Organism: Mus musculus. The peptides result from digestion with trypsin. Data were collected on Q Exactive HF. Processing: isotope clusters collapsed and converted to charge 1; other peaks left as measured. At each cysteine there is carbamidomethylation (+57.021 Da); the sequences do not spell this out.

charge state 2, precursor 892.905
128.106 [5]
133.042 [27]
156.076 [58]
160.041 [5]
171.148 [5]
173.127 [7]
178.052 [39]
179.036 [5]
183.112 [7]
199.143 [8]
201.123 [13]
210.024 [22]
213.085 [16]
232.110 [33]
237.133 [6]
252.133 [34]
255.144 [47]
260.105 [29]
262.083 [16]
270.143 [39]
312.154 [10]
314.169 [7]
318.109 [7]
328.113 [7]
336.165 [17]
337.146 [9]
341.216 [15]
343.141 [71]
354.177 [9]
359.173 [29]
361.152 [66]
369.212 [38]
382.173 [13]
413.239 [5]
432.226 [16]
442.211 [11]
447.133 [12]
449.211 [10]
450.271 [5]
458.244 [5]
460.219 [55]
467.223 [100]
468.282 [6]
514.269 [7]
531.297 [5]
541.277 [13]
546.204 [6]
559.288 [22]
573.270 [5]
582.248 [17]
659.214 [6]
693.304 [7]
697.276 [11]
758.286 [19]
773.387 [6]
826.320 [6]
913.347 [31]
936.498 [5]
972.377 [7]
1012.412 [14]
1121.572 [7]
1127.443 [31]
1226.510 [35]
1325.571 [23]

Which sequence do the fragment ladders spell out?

Precursor: m/z 892.905; charge: 2+; neutral mass: 1783.795 Da.

y ladder, read from the C-terminal end, beginning with water plus a proton (19.018):
y1 156.076: +137.058 = H
y2 255.144: +99.068 = V
y4 467.223: +212.079 = possibly D + P (order not shown)
y5 582.248: +115.025 = D
y6 697.276: +115.028 = D
y7 826.320: +129.044 = E
y8 913.347: +87.027 = S
y9 1012.412: +99.065 = V
y10 1127.443: +115.031 = D
y11 1226.510: +99.067 = V
y12 1325.571: +99.061 = V
What is left from the last y ion to MH+: 459.23 = a stretch that the mass alone does not identify

b ladder from the N-terminus, baseline proton = 1.007:
b2 201.123: +200.116 = possibly L/I + S, or T + V (order not shown)
b3 361.152: +160.029 = C(+57.02)
b4 460.219: +99.067 = V
b5 559.288: +99.069 = V
b7 773.387: +214.099 = possibly D + V (order not shown)

The steps fix [gap 200.116]CVVVDVSEDD[gap 212.079]VH, where a mass stands for residues that they leave open.

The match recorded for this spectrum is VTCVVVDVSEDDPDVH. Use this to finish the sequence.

Gap 200.116 -> VT (200.116)
Gap 212.079 -> PD (212.080)
The peptide's calculated mass is 1783.793 Da.

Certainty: very high
Labelled peaks: {"y4": 467.223, "b3-H2O": 343.141, "b3": 361.152, "y1": 156.076, "b4": 460.219, "y2": 255.144, "y11": 1226.510, "internal CV-CO": 232.110, "y10": 1127.443, "y8": 913.347, "internal CV": 260.105, "internal CVV": 359.173, "imm C(cam)": 133.042, "y12": 1325.571, "b5": 559.288, "y5": 582.248, "internal TC": 262.083, "internal DP": 213.085, "a4": 432.226, "y9": 1012.412, "b2": 201.123, "b5-H2O": 541.277, "internal SEDD": 447.133, "b4-H2O": 442.211, "y6": 697.276, "y4-H2O": 449.211, "internal PDV": 312.154, "internal VV": 199.143, "a2": 173.127, "internal VVD": 314.169, "b2-H2O": 183.112, "internal DDP": 328.113, "y7": 826.320, "y2-H2O": 237.133, "b7": 773.387, "internal VV-CO": 171.148, "internal CVVV": 458.244, "a5": 531.297, "internal VVVD": 413.239}